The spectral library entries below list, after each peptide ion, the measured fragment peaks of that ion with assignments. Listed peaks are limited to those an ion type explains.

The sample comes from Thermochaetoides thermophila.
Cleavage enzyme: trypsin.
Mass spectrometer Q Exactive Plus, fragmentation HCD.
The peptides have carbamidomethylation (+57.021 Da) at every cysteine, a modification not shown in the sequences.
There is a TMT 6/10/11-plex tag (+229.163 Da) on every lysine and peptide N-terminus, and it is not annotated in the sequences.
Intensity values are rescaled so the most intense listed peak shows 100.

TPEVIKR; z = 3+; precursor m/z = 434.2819
(175.119,64%) y1
(230.170,100%) tag ion
(303.222,14%) a1
(331.217,47%) b1
(372.767,57%) y4(2+)
(485.815,86%) y6(2+)
(515.349,35%) y2-NH3
(529.317,13%) a3
(557.312,80%) b3
(563.865,29%) b6(2+)
(628.434,20%) y3-NH3
(656.381,35%) b4
Match confidence: 90%

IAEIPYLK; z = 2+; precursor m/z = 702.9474
(136.075,18%) Y immonium
(230.170,98%) tag ion
(315.259,18%) a1
(343.253,32%) b1
(376.275,91%) y1
(489.359,14%) y2
(543.333,76%) b3
(656.417,53%) b4
(749.475,100%) y4
(862.562,13%) y5
(1062.639,19%) y7
Match confidence: 99%

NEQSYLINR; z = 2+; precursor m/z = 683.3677
(136.075,25%) Y immonium
(175.118,57%) y1
(230.170,64%) tag ion
(272.135,31%) y2-NH3
(289.161,13%) y2
(344.212,25%) b1
(445.259,14%) a2
(473.254,31%) b2
(601.313,23%) b3
(670.335,18%) b4-H2O
(674.360,32%) p-H2O(2+)
(674.856,92%) p-NH3(2+)
(678.393,12%) y5
(688.345,45%) b4
(765.424,18%) y6
(823.414,16%) a5
(833.398,10%) b5-H2O
(851.408,92%) b5
(893.482,38%) y7
(964.491,100%) b6
(1022.527,29%) y8
(1077.576,34%) b7
Match confidence: 99%

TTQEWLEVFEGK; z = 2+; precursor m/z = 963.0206
(120.080,20%) F immonium
(230.170,100%) tag ion
(331.217,25%) b1
(376.275,32%) y1
(432.265,17%) b2
(433.296,71%) y2
(560.324,29%) b3
(562.339,30%) y3
(661.370,24%) a4
(689.365,78%) b4
(709.407,66%) y4
(808.475,44%) y5
(847.448,19%) a5
(875.445,59%) b5
(937.518,51%) y6
(954.017,36%) p-H2O(2+)
(954.518,49%) p-NH3(2+)
(988.528,46%) b6
(1050.601,43%) y7
(1117.570,74%) b7
(1216.639,39%) b8
(1236.682,33%) y8
(1365.724,20%) y9
(1492.747,20%) b10
Match confidence: 99%